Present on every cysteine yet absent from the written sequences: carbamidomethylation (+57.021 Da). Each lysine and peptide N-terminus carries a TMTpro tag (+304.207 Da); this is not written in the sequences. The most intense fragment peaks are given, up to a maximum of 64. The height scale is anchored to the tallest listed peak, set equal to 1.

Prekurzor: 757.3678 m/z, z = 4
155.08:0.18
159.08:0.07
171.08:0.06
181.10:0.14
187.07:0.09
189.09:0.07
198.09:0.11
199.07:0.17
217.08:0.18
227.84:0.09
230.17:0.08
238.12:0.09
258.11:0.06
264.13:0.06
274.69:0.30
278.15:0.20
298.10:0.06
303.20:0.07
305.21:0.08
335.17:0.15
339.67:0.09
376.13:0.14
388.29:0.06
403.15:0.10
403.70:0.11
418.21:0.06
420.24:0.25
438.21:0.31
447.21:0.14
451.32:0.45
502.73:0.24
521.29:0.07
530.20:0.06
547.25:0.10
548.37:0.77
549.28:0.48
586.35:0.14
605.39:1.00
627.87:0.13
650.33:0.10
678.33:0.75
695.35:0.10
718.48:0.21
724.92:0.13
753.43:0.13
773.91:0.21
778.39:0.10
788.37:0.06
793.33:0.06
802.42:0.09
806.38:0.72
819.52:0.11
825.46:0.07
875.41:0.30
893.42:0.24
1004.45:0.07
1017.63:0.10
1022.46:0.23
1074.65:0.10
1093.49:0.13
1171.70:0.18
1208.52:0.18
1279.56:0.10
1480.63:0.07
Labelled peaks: 451.32 = y1 +K; 548.37 = y2 +P; 274.69 = y2²⁺; 605.39 = y3 +G; 303.20 = y3²⁺; 718.48 = y4 +L; 819.52 = y5 +T; 1017.63 = y7 +PT; 1074.65 = y8 +G; 1171.70 = y9 +P; 586.35 = y9²⁺; 773.91 = y12²⁺ +PPT[Phospho]; 802.42 = y13²⁺ +G; 420.24 = b1 +D; 549.28 = b2 +E; 678.33 = b3 +E; 806.38 = b4 +Q; 893.42 = b5 +S; 1022.46 = b6 +E; 1093.49 = b7 +A; 1208.52 = b8 +D; 1279.56 = b9 +A; 1480.63 = b12 +GSG; 627.87 = y10-H3PO4²⁺; 724.92 = y12-H3PO4²⁺; 753.43 = y13-H3PO4²⁺; 825.46 = y15-H3PO4²⁺; 788.37 = b4-H2O; 875.41 = b5-H2O; 1004.45 = b6-H2O; 521.29 = a2; 650.33 = a3; 778.39 = a4; 155.08 = internal GP; 159.08 = internal AD-CO; 187.07 = internal AD; 189.09 = internal SE-CO; 199.07 = internal SE-H2O; 217.08 = internal SE; 258.11 = internal EQ; 376.13 = internal PPT[Phospho]; 403.15 = internal SEAD; 530.20 = internal PPT[Phospho]PG; 305.21 = whole tag
Peptide candidates:
1. DEEQSEADAGSGPPT[Phospho]PGPTTLGPK (very strong)
Modified residues: phosphorylation on T15; Chemical formula: C113[13C]14H203N28[15N]4O50P; Neutral mass: 3025.442 Da

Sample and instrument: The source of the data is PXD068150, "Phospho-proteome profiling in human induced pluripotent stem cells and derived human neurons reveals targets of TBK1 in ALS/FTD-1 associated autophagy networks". The material is from Homo sapiens. The sample: method: TMTpro 18-plex, Orbitrap HCD MS2. Digestion: trypsin. The spectra were recorded with HCD fragmentation.